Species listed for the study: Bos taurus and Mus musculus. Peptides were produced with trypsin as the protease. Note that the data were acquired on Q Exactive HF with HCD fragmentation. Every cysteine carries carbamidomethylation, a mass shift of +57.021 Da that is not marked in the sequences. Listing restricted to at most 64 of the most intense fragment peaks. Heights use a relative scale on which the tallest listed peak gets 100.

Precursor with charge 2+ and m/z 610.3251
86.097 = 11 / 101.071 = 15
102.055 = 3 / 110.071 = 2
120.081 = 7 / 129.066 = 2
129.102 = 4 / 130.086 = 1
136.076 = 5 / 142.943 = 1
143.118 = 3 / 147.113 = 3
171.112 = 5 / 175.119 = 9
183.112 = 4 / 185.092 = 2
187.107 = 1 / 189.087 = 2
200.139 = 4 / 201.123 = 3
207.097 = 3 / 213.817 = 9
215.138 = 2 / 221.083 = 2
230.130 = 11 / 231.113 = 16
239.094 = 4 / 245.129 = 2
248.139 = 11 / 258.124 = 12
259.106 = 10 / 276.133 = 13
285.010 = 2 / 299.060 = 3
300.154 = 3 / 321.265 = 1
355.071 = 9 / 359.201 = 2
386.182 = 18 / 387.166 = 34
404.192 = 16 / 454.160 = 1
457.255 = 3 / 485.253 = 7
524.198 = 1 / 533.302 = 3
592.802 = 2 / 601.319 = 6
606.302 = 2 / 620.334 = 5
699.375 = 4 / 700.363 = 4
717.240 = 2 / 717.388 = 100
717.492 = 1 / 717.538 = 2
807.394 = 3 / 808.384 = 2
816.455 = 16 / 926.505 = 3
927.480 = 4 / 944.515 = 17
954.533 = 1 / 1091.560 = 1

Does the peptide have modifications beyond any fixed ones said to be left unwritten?
None.

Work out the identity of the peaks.
* 86.097 = imm L/I
* 101.071 = a1
* 120.081 = imm F
* 175.119 = y1
* 183.112 = internal SL-18
* 185.092 = internal PS
* 201.123 = internal SL
* 248.139 = a2
* 258.124 = b2-18
* 259.106 = b2-17
* 276.133 = b2
* 359.201 = y7(2+)
* 386.182 = b3-18
* 387.166 = b3-17
* 404.192 = b3
* 485.253 = b4-18
* 533.302 = y5
* 601.319 = prec-18(2+)
* 620.334 = y6
* 699.375 = y7-18
* 700.363 = y7-17
* 717.388 = y7
* 816.455 = y8
* 926.505 = y9-18
* 927.480 = y9-17
* 944.515 = y9

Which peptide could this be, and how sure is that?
{"QFQVPSSSLAR": "high"}

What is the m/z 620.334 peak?
Ion: y6. m/z: 620.334. Corresponds to the last 6 residues (SSSLAR), charge 1+.

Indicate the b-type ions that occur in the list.
b2 and b3.

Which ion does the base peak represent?
Ion: y7. m/z: 717.388. Corresponds to the last 7 residues (PSSSLAR), charge 1+.

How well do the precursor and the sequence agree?
The m/z should be 610.3251 in theory, so the error is 0.0 ppm.